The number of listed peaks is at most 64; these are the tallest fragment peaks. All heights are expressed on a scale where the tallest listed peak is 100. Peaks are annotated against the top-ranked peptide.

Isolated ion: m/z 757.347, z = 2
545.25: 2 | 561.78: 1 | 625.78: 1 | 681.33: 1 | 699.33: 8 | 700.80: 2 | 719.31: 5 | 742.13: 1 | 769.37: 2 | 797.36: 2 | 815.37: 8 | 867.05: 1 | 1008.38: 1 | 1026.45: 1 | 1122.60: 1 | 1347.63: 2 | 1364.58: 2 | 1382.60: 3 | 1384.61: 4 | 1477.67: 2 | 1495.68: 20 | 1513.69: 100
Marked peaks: y6 (545.25), y8 +PG (699.33), y12²⁺ (561.78), b7 (815.37), b10 +PGG (1026.45), b14 (1382.60), y8-H2O (681.33), b7-H2O (797.36), b13-NH3²⁺ (625.78), b14-H2O (1364.58), parent (1513.69)
Best hit: EFDGKTHPGGPGSDL, 0.90
Modified residues: none; Calculated monoisotopic mass: 1512.6845 Da; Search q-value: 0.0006; Cleavage: one end was not made by the enzyme

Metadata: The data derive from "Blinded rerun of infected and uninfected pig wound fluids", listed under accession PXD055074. The biological source of the sample is Sus scrofa domesticus. Recorded for this sample: material: wound fluid from dressing; time: 24 hours post infection (day 1); extract: endogenous peptides (30 kDa filtrate). For digestion, trypsin was used. Acquisition instrument: timsTOF HT.